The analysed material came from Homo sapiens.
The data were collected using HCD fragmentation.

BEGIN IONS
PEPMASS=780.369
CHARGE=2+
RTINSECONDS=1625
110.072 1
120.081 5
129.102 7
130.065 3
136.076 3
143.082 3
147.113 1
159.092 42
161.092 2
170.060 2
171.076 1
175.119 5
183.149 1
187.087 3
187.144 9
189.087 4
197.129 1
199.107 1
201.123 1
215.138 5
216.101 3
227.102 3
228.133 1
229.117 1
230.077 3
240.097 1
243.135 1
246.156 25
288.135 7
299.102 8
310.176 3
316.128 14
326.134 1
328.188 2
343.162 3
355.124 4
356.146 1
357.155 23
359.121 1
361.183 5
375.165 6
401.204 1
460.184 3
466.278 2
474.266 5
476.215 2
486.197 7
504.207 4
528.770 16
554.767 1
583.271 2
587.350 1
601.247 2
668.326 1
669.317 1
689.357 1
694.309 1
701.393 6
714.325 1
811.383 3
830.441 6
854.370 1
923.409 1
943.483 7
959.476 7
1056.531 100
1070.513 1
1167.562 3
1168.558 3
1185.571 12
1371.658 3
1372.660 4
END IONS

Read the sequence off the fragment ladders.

Precursor m/z 780.369 at 2+ works out to 1558.723 Da neutral mass.

With water plus a proton (19.018) as the starting point, the y ladder from the C-terminus reads:
y1 175.119: +156.101 = R
y2 246.156: +71.037 = A
y3 361.183: +115.027 = D
y4 474.266: +113.083 = L/I
y5 587.350: +113.084 = L/I
y6 701.393: +114.043 = N
y7 830.441: +129.048 = E
y8 959.476: +129.035 = E
y9 1056.531: +97.055 = P
y10 1185.571: +129.040 = E
y11 1371.658: +186.087 = W
Gap from the last y ion to MH+: 188.07 = a mass that would fit G + M, or S + T

From a start of one proton (1.007), the b ions read from the N-terminal end:
b2 189.087: +188.080 = a mass that would fit G + M, or S + T
b3 375.165: +186.078 = W
b4 504.207: +129.042 = E

Reading, N- to C-terminus: <gap 188.080>WEPEENLLDAR (unresolved stretches are given as masses). L stands for leucine or isoleucine, which have the same mass.

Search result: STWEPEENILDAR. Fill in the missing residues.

ST accounts for the 188.080 gap (calc. 188.080).
The whole peptide comes to 1558.726 Da, against 1558.723 measured.

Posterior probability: 0.99
Fragment annotation: imm W at 159.09, a2 at 161.09, b2-H2O at 171.08, y1 at 175.12, b2 at 189.09, EP-CO internal at 199.11, LD-CO internal at 201.12, EP internal at 227.10, NI internal at 228.13, LD internal at 229.12, y2 at 246.16, TW internal at 288.14, WE internal at 316.13, EPE internal at 356.15, b3-H2O at 357.16, y3 at 361.18, b3 at 375.17, y4 at 474.27, a4 at 476.22, b4-H2O at 486.20, b4 at 504.21, y9++ at 528.77, PEENI internal at 583.27, y5 at 587.35, y6 at 701.39, y7 at 830.44, y8 at 959.48, y9 at 1056.53, y10-H2O at 1167.56, y10-H2O M+1 at 1168.56, y10 at 1185.57, y11 at 1371.66, y11 M+1 at 1372.66